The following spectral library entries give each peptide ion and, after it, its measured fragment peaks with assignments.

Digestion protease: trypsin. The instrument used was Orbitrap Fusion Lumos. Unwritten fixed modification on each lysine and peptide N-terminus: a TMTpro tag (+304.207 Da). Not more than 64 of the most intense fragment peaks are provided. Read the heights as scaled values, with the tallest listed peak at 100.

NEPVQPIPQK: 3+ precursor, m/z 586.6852
<peaks>
183.149 16
215.365 3
226.118 4 "int. QP"
226.816 32
226.832 10
274.654 6
305.216 8 "whole tag"
323.180 19
325.186 7 "int. PVQ"
330.206 4 "y3-NH3^2+"
338.719 27 "y3^2+"
372.714 8
376.249 4
385.229 6
388.287 3
419.258 11 "b1"
431.032 3
451.319 41 "y1"
476.986 3
485.270 8
520.303 5 "a2"
522.355 3
547.298 5
548.299 76 "b2"
557.339 11
562.354 10 "y2-NH3"
579.379 12 "y2"
590.379 3
605.361 3
609.890 3
645.354 10 "b3"
674.380 5
676.430 100 "y3"
716.425 13 "a4"
726.405 3 "b4-H2O"
744.421 44 "b4"
745.327 5
761.449 4
785.450 4
787.469 3
844.484 19 "a5"
872.477 44 "b5"
886.575 5 "y5"
1082.614 3 "b7"
1151.130 3
1418.889 3
1524.905 3
1634.827 3
</peaks>
Confidence: 99%

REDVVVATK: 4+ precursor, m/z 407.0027
<peaks>
110.071 12
120.080 8
203.895 8
226.826 100
244.342 8
302.060 14
305.214 23 "whole tag"
308.523 9
353.196 30 "b3^2+"
402.730 30 "b4^2+"
418.299 16
438.269 12
451.320 38 "y1"
452.264 37 "b5^2+"
485.766 8
501.799 15 "b6^2+"
537.315 9 "b7^2+"
548.301 11
745.295 17
1410.513 9
</peaks>
Confidence: 99%

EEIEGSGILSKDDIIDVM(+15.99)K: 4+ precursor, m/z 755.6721
<peaks>
119.291 10
226.817 73
228.745 7
261.807 7
267.682 15 "y2-CH4SO^2+"
299.681 23 "y2^2+"
333.506 7
349.214 16 "y3^2+"
387.200 9
388.287 21
403.216 18
431.728 14
434.256 17 "b1"
451.320 77 "y1"
466.238 25
488.788 9
494.748 34
502.331 14
534.355 43 "y2-CH4SO"
537.293 13
560.293 12
563.300 30 "b2"
571.325 8
598.354 60 "y2"
615.412 15
631.893 8
632.398 21
633.425 9 "y3-CH4SO"
663.360 16 "int. KDD"
676.382 47 "b3"
697.424 19 "y3"
730.418 7
745.524 10
748.449 57 "y4-CH4SO"
750.394 51 "int. SKDD"
805.422 36 "b4"
812.451 54 "y4"
861.540 12 "y5-CH4SO"
862.525 14
863.007 16
863.474 47
895.008 15
919.054 15
925.531 12 "y5"
934.023 15 "b12^2+"
949.479 23 "b6"
951.553 12
976.564 26
988.489 22 "b7-H2O"
991.532 74 "b13^2+"
1006.499 100 "b7"
1034.575 11
1048.077 17 "b14^2+"
1076.636 10
1091.594 21 "a8"
1119.584 26 "b8"
1155.984 10
1162.133 16 "b16^2+"
1232.662 13 "b9"
2947.928 12
2982.208 46
</peaks>
Confidence: 99%

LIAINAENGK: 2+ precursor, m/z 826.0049
<peaks>
225.452 5
226.810 15
226.825 98
230.169 15
233.180 11
243.374 6
285.398 4
290.145 7
305.214 27 "whole tag"
390.303 29 "a1"
404.135 4
418.298 84 "b1"
436.365 4
451.320 29 "y1"
508.340 35 "y2"
531.382 73 "b2"
574.422 7 "a3"
602.419 100 "b3"
622.383 40 "y3"
715.503 57 "b4"
733.420 6 "y4-H2O"
745.343 7
751.428 20 "y4"
801.549 6 "a5"
816.993 8 "precursor-H2O^2+"
817.492 28 "precursor-NH3^2+"
822.462 26 "y5"
829.546 35 "b5"
888.460 9
900.583 17 "b6"
919.475 10 "y6-NH3"
936.505 57 "y6"
1029.629 25 "b7"
1049.590 26 "y7"
1120.626 41 "y8"
1143.665 11 "b8"
1156.030 6
1216.682 7 "y9-NH3"
1233.711 33 "y9"
1346.791 9
1472.839 15
1478.856 13
1489.866 73
1493.869 18
1495.878 55
1609.221 5
</peaks>
Confidence: 99%

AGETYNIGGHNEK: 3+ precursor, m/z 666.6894
<peaks>
110.071 44 "H immonium"
136.075 35 "Y immonium"
224.113 6 "int. HN-CO"
226.816 16
226.832 5
230.170 11
233.180 7
252.108 16 "int. HN"
272.171 8
278.113 9 "int. YN"
305.214 14 "whole tag"
337.197 5
366.151 6 "int. GGHN"
376.251 21 "b1"
388.288 10
404.712 11
407.722 8 "y4-NH3^2+"
416.235 43 "y4^2+"
427.227 7
433.273 8 "b2"
444.746 15 "y5^2+"
451.320 50 "y1"
464.745 10 "y6-NH3^2+"
473.257 28 "y6^2+"
529.799 16 "y7^2+"
562.312 41 "b3"
580.362 55 "y2"
586.818 5 "y8^2+"
638.833 23
645.352 20 "b4-H2O"
652.830 12 "b10^2+"
660.685 11 "precursor-H2O^3+"
661.014 27 "precursor-NH3^3+"
663.362 74 "b4"
694.404 100 "y3"
705.376 8
709.852 10 "b11^2+"
774.372 13 "b12^2+"
785.366 5
788.373 5
798.431 10 "a5"
808.416 8 "b5-H2O"
826.425 45 "b5"
831.465 16 "y4"
847.425 6
883.441 5
888.487 16 "y5"
910.451 17
912.468 17 "a6"
918.960 31
919.460 39
920.962 27
940.467 98 "b6"
945.506 64 "y6"
1025.559 8 "a7"
1053.551 23 "b7"
1058.590 11 "y7"
1110.573 20 "b8"
1167.593 35 "b9"
1172.641 9 "y8"
1658.763 7
1675.773 15
1683.783 8
1687.812 5
</peaks>
Confidence: 99%

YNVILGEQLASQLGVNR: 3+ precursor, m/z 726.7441
<peaks>
226.822 100
226.836 6
230.170 5
233.026 5
235.240 5
240.098 6
269.073 4
272.136 5 "y2-NH3"
274.689 6
300.156 8 "int. LGE"
305.214 5 "whole tag"
323.225 8
341.144 5
349.623 5
388.230 5 "y3"
397.740 15
410.216 5
415.035 5
417.259 6
418.299 16
445.251 24 "y4"
451.318 30
454.280 6
468.277 7 "b1"
482.792 9
522.355 6
523.288 7
531.302 7
548.373 24
558.337 12 "y5"
576.330 7
582.318 31 "b2"
588.846 7
651.856 5
653.391 10 "a3"
681.388 52 "b3"
686.392 7 "y6"
689.412 8
690.418 13
719.426 11
720.426 19
773.422 22 "y7"
788.491 11
794.474 52 "b4"
804.507 6
833.515 9
834.518 13
844.460 40 "y8"
888.513 9
889.513 13
907.558 15 "b5"
915.161 8
916.525 7
917.513 11
920.061 5
957.541 9 "y9"
964.576 6 "b6"
1063.596 8
1085.599 7 "y10"
1093.622 11 "b7"
1271.671 9 "y12"
1272.691 8
1385.751 6
1439.086 6
</peaks>
Confidence: 99%